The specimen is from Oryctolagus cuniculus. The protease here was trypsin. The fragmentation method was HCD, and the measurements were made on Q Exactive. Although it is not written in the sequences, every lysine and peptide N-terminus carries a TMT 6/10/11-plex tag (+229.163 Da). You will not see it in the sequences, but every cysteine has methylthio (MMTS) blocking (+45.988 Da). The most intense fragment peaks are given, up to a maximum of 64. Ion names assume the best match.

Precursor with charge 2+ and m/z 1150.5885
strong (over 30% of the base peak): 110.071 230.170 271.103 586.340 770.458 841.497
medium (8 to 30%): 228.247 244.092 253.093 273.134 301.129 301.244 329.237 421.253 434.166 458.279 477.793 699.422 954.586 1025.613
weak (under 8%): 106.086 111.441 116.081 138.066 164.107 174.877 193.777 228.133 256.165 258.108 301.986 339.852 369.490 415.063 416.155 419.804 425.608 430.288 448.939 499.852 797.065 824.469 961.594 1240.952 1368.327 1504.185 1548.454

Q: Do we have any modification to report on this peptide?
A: The answer is no.

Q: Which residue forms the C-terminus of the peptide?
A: Aspartate (D)

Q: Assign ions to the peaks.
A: y2 (271.103); y3 (434.166); b1 (329.237); b2 (458.279); b3 (586.340); b4 (699.422); b5 (770.458); b6 (841.497); b7 (954.586); b8 (1025.613); y2-H2O (253.093); y3-H2O (416.155); b6-NH3 (824.469); a1 (301.244); a2 (430.288); internal-LN (228.133); internal-NE (244.092); internal-IAA (256.165); internal-EQ (258.108); internal-YH-CO (273.134); internal-YH (301.129); immonium H (110.071); tag ion (230.170)

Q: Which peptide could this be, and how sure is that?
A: VEQIAAIAQELNELDYHD
Posterior probability: 0.99